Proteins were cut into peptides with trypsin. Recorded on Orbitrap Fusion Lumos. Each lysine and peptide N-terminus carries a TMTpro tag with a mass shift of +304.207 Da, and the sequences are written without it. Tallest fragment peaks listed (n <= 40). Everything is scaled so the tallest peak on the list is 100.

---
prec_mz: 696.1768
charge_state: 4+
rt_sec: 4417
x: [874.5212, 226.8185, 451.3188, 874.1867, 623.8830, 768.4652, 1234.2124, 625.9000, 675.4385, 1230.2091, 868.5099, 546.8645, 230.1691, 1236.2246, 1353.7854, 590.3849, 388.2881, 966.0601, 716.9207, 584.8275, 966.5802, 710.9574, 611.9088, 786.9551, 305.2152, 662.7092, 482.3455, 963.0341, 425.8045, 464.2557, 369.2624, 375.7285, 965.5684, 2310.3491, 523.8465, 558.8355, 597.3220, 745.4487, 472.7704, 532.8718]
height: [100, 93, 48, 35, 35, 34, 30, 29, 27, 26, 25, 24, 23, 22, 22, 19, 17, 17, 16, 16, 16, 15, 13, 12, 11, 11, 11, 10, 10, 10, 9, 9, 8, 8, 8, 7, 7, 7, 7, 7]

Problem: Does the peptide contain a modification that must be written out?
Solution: Yes, modified as follows: deamidation on N9.

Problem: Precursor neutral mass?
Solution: 2780.678 Da, where the mass equals 4 times (m/z − 1.00728).

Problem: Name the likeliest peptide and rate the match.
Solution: KLIESAVAN[+0.9840]AEYKK
Est. probability: 0.99
Could also be: n/a

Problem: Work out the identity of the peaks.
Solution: 451.32 is y1, 523.85 is y3++, 623.88 is y5++, 716.92 is y7++, 369.26 is b1++, 425.80 is b2++, 482.35 is b3++, 546.86 is b4++, 590.38 is b5++, 625.90 is b6++, 675.44 is b7++, 710.96 is b8++, 768.47 is b9++, 868.51 is b11++, 305.22 is intact tag

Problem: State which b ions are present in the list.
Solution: b1, b2, b3, b4, b5, b6, b7, b8, b9 and b11.

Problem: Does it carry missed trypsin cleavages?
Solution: 2: after K1 and K13.